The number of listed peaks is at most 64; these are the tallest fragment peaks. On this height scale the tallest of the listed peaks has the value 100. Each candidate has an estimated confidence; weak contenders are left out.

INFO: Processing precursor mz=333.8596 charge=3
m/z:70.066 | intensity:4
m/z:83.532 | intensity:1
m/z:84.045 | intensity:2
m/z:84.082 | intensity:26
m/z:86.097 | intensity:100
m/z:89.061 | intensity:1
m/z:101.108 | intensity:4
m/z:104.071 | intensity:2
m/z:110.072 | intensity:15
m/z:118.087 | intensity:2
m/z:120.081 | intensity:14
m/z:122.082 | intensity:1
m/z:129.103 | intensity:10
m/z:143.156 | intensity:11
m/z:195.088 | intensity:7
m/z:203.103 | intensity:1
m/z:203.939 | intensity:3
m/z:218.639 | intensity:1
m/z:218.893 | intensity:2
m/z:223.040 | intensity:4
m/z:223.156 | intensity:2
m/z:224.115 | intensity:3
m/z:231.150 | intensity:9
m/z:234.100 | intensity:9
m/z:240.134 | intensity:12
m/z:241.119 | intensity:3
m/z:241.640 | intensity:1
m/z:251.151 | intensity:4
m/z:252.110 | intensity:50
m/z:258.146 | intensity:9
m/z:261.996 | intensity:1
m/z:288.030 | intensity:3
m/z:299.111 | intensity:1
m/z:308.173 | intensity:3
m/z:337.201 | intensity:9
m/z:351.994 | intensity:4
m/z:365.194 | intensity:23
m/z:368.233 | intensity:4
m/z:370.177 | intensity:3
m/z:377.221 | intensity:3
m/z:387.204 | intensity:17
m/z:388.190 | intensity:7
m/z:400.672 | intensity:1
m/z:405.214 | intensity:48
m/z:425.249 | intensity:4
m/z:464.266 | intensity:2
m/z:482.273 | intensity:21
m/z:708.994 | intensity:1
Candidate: KEFLGGHIV
Reliability: 0.99
Lower-ranked matches: none close
PTMs: none | Molecular formula: C47H74N12O12 | Monoisotopic mass: 998.5549 Da | Precursor error: +2.1 ppm | Explained intensity: 81% | Backbone bonds with an ion: 6 of 8 | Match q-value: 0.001 | Taxon: Homo sapiens | Neutral mass: 998.557 Da
Interpreted peaks: immonium E-H2O 84.05 | immonium K-NH3 84.08 | immonium L/I 86.10 | a1 101.11 | immonium H 110.07 | y1 118.09 | immonium F 120.08 | GH internal 195.09 | HI-CO internal 223.16 | b2-H2O 240.13 | b2-NH3 241.12 | y5^2 241.64 | HI internal 251.15 | GGH internal 252.11 | b2 258.15 | GHI internal 308.17 | LGGH internal 365.19 | y3 368.23 | a3 377.22 | b3-H2O 387.20 | b3-NH3 388.19 | b3 405.21 | y4 425.25 | y5 482.27

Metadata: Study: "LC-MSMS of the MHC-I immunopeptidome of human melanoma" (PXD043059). Species sampled: Homo sapiens. Conditions of this sample: extract: MHC class I immunoprecipitated peptides. Proteolytic digestion was not part of the sample preparation. The instrument was orbitrap.